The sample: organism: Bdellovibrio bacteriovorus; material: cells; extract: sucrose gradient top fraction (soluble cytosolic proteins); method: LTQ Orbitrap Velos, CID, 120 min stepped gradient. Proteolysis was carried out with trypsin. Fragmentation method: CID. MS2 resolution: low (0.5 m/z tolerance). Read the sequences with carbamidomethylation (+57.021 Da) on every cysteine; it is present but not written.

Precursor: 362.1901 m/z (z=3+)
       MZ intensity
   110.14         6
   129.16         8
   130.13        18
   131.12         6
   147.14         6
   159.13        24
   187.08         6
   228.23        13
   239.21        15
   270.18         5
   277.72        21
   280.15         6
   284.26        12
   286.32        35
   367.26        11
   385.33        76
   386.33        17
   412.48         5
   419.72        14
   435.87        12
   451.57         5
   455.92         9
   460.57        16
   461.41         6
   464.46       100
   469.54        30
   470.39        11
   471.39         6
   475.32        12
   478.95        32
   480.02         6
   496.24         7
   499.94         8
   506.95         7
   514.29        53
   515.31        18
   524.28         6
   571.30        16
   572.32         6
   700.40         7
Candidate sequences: {"RVEEWTHK": 0.99}
Mods: none
Calculated mass: 1083.5461 Da
Precursor mass error: +2.1 ppm
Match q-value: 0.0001
Measured neutral mass: 1083.548 Da
Order not shown by the fragments: V2-E4, W5-T6
Interpreted peaks: y1 = 147.14; y2 = 284.26; y4 = 571.30; y4++ = 286.32; y7++ = 464.46; b4 = 514.29; b7++ = 469.54; y1-NH3 = 130.13; y7-H2O++ = 455.92; b2-NH3 = 239.21; b4-H2O = 496.24; a2 = 228.23; a1 or y1-H2O = 129.16; b3-H2O or y3-H2O = 367.26; y3 or b3 = 385.33; immonium H = 110.14; immonium W = 159.13; b4 M+1 = 515.31; y4 M+1 = 572.32